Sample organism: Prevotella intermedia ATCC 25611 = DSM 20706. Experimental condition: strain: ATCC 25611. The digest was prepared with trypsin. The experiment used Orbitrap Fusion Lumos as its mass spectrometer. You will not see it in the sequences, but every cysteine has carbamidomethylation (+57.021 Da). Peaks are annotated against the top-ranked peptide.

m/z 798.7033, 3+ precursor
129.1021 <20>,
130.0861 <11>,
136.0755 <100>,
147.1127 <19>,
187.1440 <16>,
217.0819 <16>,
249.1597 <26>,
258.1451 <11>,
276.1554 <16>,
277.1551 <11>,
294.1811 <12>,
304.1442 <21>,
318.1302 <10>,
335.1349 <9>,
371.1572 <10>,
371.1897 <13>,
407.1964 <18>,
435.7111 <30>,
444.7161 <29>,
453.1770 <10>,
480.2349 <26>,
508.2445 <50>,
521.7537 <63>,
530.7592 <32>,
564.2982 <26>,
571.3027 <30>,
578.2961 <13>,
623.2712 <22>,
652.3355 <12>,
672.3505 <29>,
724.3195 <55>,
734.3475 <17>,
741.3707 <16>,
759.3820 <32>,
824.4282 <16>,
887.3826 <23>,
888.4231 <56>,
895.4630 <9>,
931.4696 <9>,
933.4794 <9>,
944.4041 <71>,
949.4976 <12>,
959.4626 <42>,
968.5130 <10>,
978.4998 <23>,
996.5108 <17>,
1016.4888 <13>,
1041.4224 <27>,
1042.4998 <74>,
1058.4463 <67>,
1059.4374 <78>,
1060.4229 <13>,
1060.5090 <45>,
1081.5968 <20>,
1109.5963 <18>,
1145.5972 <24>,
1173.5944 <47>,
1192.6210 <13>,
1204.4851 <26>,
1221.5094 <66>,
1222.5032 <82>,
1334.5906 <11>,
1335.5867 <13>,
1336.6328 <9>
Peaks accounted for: 147.1127 is y_1; 276.1554 is y_2; 407.1964 is y_3; 508.2445 is y_4; 623.2712 is y_5; 724.3195 is y_6; 887.3826 is y_7; 944.4041 is y_8; 1058.4463 is y_9; 1221.5094 is y_10; 1334.5906 is y_11; 304.1442 is b_2; 571.3027 is b_5; 672.3505 is b_6; 759.3820 is b_7; 888.4231 is b_8; 444.7161 is b_8(2+); 959.4626 is b_9; 480.2349 is b_9(2+); 1060.5090 is b_10; 530.7592 is b_10(2+); 1173.5944 is b_11; 129.1021 is y_1-H2O; 130.0861 is y_1-NH3; 258.1451 is y_2-H2O; 1041.4224 is y_9-NH3; 1204.4851 is y_10-NH3; 741.3707 is b_7-H2O; 371.1897 is b_7-H2O(2+); 824.4282 is b_8-CH4SO; 435.7111 is b_8-H2O(2+); 895.4630 is b_9-CH4SO; 996.5108 is b_10-CH4SO; 1042.4998 is b_10-H2O; 521.7537 is b_10-H2O(2+); 1109.5963 is b_11-CH4SO; 578.2961 is b_11-H2O(2+); 931.4696 is a_9; 1145.5972 is a_11; 217.0819 is internal SE; 249.1597 is internal LY-CO; 277.1551 is internal LY; 318.1302 is internal TSE; 335.1349 is internal YNG; 136.0755 is imm(Y); 1222.5032 is y_10 isotope; 1335.5867 is y_11 isotope
Candidates, best first:
1. M[Oxidation]RPGLTSEATLYNGYTDTMEK (confident)
Mods: oxidation on M1
Theoretical neutral mass: 2393.0879 Da
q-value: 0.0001